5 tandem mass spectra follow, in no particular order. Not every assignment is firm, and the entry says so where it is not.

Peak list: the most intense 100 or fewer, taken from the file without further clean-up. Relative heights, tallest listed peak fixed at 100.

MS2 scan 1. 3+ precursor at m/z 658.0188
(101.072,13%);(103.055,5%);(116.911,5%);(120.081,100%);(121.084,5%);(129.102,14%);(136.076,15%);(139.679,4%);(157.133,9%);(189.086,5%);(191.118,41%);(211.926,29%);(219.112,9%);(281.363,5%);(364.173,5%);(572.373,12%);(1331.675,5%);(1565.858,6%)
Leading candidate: AFSTSIDAFIAFEPTVKK [weak, 60%]; else none of these [weak, 40%]
Peak annotations:
y5: 572.373
y14: 1565.858
b2: 219.112
y1-H2O: 129.102
a2: 191.118
int. ST: 189.086
immonium F: 120.081
immonium F isotope: 121.084

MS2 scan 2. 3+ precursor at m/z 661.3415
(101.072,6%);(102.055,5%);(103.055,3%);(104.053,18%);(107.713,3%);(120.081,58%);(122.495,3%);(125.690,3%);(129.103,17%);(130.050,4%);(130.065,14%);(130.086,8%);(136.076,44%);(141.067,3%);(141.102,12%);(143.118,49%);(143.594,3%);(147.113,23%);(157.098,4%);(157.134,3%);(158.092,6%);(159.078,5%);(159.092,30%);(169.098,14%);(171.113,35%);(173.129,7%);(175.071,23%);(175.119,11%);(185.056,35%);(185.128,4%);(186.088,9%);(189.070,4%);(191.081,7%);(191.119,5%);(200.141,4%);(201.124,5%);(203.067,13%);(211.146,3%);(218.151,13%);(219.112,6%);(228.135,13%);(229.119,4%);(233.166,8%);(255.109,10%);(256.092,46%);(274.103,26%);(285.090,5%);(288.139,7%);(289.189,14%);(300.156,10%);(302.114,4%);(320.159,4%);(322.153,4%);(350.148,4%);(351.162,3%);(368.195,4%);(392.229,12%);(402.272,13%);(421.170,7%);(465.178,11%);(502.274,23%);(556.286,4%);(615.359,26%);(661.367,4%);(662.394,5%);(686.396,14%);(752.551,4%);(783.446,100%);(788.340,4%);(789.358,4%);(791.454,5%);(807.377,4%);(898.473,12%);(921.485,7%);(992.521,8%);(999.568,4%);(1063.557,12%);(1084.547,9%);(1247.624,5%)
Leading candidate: DSAFLNASLAAM(+15.99)QLMIAAK [weak, 60%]; else DSAFLNASLAAMQLM(+15.99)IAAK [very weak, 35%]
The peaks do not settle the modification site.
Protein: Putative NAD(P)H nitroreductase YodC (yodC, P81102)
Peak annotations, assuming the first:
y1: 147.113
y2: 218.151
y3: 289.189
y4: 402.272
y8: 921.485
y9: 992.521
y10: 1063.557
b2: 203.067
b3: 274.103
b4: 421.170
y1-H2O: 129.103
y1-NH3: 130.086
y2-H2O: 200.141
y2-NH3: 201.124
y10-CH4SO: 999.568
b2-H2O: 185.056
b3-H2O: 256.092
a2: 175.071
immonium Q: 101.072
immonium M: 104.053
immonium F: 120.081

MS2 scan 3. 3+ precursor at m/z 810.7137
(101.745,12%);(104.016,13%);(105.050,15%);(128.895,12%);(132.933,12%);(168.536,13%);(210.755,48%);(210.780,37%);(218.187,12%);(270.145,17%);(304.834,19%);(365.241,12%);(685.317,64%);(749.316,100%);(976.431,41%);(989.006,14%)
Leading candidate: C[+71.0371]AADHVAETTVSVVNLPNDEM[+15.9949]K [weak, 60%]; else none of these [weak, 40%]
Peak annotations:
y6: 749.316
y8: 976.431
y6-CH4SO: 685.317

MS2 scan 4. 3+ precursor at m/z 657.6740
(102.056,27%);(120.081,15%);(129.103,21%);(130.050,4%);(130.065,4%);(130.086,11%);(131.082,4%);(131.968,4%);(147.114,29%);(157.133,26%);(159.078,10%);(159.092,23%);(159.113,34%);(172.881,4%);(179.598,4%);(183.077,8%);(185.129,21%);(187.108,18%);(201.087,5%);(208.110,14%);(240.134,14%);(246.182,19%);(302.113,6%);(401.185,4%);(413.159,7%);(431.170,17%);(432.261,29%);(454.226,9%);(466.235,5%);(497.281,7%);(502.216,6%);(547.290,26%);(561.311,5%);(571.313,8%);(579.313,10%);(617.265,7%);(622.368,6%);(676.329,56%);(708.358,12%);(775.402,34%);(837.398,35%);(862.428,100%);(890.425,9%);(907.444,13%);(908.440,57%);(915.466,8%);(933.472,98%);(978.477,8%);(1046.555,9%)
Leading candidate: QPEKLEEALASVEDWVK [very strong, 99%]
Intensity explained: 84%; Bonds covered: 9 of 16; Protein: Alanine--tRNA ligase (alaS, O34526)
Peak annotations:
y1: 147.114
y2: 246.182
y3: 432.261
y4: 547.290
y5: 676.329
y6: 775.402
y7: 862.428
y8: 933.472
y9: 1046.555
y1-H2O: 129.103
y1-NH3: 130.086
y8-H2O: 915.466
b2-H2O: 208.110
b4-NH3: 466.235
b5-NH3: 579.313
b6-NH3: 708.358
b7-NH3: 837.398
b8-NH3: 908.440
int. AS-CO: 131.082
int. AL-CO: 157.133
int. AS: 159.078
int. SV-CO: 159.113
int. EA-H2O: 183.077
int. AL: 185.129
int. SV: 187.108
int. EA: 201.087
int. DW: 302.113
int. DWV: 401.185
immonium E: 102.056
immonium W: 159.092

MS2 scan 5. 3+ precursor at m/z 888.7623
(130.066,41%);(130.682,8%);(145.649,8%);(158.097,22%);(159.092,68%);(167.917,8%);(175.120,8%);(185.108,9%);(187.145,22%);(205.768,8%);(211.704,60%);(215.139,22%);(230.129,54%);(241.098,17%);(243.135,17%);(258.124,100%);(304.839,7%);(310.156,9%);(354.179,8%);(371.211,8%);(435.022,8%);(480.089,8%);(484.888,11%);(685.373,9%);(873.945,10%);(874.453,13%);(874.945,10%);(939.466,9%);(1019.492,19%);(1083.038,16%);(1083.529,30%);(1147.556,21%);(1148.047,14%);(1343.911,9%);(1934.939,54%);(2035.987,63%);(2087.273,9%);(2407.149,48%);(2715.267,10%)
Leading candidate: WALEETGMAEYAERPIEALSGGQR [strong, 90%]
Intensity explained: 58%; Bonds covered: 8 of 23; Protein: Iron(3+)-hydroxamate import ATP-binding protein FhuC (fhuC, P49938)
Peak annotations:
y1: 175.120
y16++: 873.945
y17++: 939.466
y18: 1934.939
y19: 2035.987
y20++: 1083.038
y21++: 1147.556
y22: 2407.149
b2: 258.124
b3: 371.211
a2: 230.129
int. LE-CO: 215.139
int. LE: 243.135
immonium W: 159.092
y16++ isotope: 874.453

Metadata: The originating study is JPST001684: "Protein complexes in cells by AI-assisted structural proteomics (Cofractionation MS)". Sample: Bacillus subtilis subsp. subtilis str. 168. The study maps protein–protein interactions in Bacillus subtilis by combining in-cell crosslinking MS, co-fractionation MS and AlphaFold-Multimer structure prediction. In this co-fractionation dataset, lysates of cells crosslinked in vivo with DSSO and of untreated cells (three replicates each) were separated by size exclusion chromatography and fractions analysed by label-free LC-MS/MS to compare co-elution profiles. The peptides come from proteins digested with trypsin. Instrument: Q Exactive.